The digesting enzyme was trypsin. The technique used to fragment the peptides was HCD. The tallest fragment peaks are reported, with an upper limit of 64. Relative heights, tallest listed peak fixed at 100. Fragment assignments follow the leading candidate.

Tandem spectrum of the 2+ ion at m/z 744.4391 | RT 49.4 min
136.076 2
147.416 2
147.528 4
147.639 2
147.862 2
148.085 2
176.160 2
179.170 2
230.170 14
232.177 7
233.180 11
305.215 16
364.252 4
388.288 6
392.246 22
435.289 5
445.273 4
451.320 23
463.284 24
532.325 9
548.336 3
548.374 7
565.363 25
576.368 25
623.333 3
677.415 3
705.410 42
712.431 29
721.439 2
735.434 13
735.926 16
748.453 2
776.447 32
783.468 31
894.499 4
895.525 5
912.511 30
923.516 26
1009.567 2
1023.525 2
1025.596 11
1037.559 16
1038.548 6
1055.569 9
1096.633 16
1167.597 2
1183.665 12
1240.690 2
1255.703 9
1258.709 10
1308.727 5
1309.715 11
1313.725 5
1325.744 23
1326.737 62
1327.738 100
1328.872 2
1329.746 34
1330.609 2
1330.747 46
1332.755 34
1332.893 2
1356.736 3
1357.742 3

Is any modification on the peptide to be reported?
Yes, it carries a TMTpro tag on the N-terminus and a TMTpro tag on K8.

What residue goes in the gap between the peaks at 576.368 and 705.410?
The step is 129.042; glutamate (E) has residue mass 129.043 and matches it.

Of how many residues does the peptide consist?
It contains 8 residues.

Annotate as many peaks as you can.
451.320 → y1
565.363 → y2
712.431 → y3
783.468 → y4
912.511 → y5
1025.596 → y6
1096.633 → y7
392.246 → b1
463.284 → b2
576.368 → b3
705.410 → b4
776.447 → b5
923.516 → b6
1037.559 → b7
548.336 → y2-NH3
894.499 → y5-H2O
445.273 → b2-H2O
364.252 → a1
435.289 → a2
548.374 → a3
677.415 → a4
748.453 → a5
895.525 → a6
1009.567 → a7
735.434 → precursor-H2O²⁺
735.926 → precursor-NH3²⁺
305.215 → whole tag

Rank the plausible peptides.
(+304.21)-SAIEAFNK(+304.21) 0.99

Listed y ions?
y1, y2, y3, y4, y5, y6 and y7.

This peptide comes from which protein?
Signal recognition particle subunit SRP68 (Srp68, Q8BMA6), residues 205 to 212.

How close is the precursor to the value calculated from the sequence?
Using the theoretical m/z of 744.4393, one obtains an error of -0.3 ppm.

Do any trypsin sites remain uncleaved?
None.